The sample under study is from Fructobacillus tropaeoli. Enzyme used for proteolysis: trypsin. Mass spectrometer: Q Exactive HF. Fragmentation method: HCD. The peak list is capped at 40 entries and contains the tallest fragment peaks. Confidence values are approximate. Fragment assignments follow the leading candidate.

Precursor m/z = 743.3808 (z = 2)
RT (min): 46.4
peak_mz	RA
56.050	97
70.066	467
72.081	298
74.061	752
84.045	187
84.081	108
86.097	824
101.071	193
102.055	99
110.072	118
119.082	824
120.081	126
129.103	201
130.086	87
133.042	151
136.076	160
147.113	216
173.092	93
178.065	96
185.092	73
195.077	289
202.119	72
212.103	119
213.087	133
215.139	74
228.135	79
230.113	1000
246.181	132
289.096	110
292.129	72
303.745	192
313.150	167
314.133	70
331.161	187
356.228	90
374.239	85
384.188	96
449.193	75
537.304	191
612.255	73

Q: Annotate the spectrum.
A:
147.11,y1
246.18,y2
374.24,y3
537.30,y4
230.11,b2
331.16,b3
129.10,y1-H2O
130.09,y1-NH3
356.23,y3-H2O
212.10,b2-H2O
213.09,b2-NH3
313.15,b3-H2O
314.13,b3-NH3
384.19,b4-H2O
74.06,a1
202.12,a2
173.09,int(TA)
228.14,int(QV)
292.13,int(YQ)
72.08,Imm-V
84.05,Imm-E-H2O
84.08,Imm-K-NH3
86.10,Imm-L/I
101.07,Imm-Q
102.06,Imm-E
120.08,Imm-F
136.08,Imm-Y

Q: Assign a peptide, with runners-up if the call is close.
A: TQTAETGFLYQVK 99%

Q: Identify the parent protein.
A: DNA mismatch repair protein MutL (mutL, A0ABN9YN84), residues 115 to 127.